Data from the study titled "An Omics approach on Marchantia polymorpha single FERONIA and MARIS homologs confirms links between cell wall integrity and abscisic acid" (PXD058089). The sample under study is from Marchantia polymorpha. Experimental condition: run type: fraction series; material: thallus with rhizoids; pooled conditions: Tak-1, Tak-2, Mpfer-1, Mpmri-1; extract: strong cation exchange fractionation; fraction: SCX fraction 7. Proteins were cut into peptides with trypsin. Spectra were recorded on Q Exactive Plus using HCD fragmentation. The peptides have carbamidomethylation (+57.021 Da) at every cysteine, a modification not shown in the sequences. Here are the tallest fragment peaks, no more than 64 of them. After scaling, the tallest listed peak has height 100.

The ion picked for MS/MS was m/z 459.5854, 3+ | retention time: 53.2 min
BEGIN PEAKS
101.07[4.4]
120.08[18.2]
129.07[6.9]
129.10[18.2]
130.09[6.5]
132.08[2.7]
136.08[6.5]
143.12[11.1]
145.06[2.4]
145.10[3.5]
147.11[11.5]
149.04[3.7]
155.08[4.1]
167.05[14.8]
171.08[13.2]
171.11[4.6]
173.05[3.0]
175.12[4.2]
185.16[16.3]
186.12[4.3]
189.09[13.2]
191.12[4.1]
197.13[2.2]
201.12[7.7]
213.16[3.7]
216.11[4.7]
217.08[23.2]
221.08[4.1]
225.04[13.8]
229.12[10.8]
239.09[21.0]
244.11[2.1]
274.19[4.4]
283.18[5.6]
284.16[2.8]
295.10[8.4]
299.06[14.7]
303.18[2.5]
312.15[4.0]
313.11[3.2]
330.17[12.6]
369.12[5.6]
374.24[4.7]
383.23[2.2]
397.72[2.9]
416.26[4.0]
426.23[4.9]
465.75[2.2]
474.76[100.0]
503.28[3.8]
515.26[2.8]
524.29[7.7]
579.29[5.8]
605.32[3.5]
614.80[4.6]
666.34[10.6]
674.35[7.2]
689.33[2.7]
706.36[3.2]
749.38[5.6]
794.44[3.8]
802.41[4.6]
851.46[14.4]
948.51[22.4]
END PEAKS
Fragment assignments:
m/z 129.10: y1-H2O
m/z 130.09: y1-NH3
m/z 136.08: immonium Y
m/z 143.12: internal GL-CO
m/z 147.11: y1
m/z 155.08: internal PG
m/z 171.11: internal GL
m/z 185.16: internal LV-CO
m/z 186.12: internal GK
m/z 189.09: a2
m/z 197.13: internal VP
m/z 201.12: internal DL-CO
m/z 213.16: internal LV
m/z 217.08: b2
m/z 229.12: internal DL
m/z 283.18: internal PGK
m/z 312.15: b3-H2O
m/z 330.17: b3
m/z 374.24: y4
m/z 397.72: y7²⁺
m/z 426.23: y8²⁺
m/z 465.75: y9-H2O²⁺
m/z 474.76: y9²⁺
m/z 503.28: y5
m/z 524.29: y10²⁺
m/z 666.34: y6
m/z 794.44: y7
m/z 851.46: y8
m/z 948.51: y9
Possible peptides: {"TDLVPGKYEGGLK": "high"}
Precursor mass error: -0.3 ppm; Matched intensity: 62%; Bond coverage: 9 of 12; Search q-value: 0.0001; Neutral mass: 1375.734 Da; Order taken from the database: T1-D2, G10-L12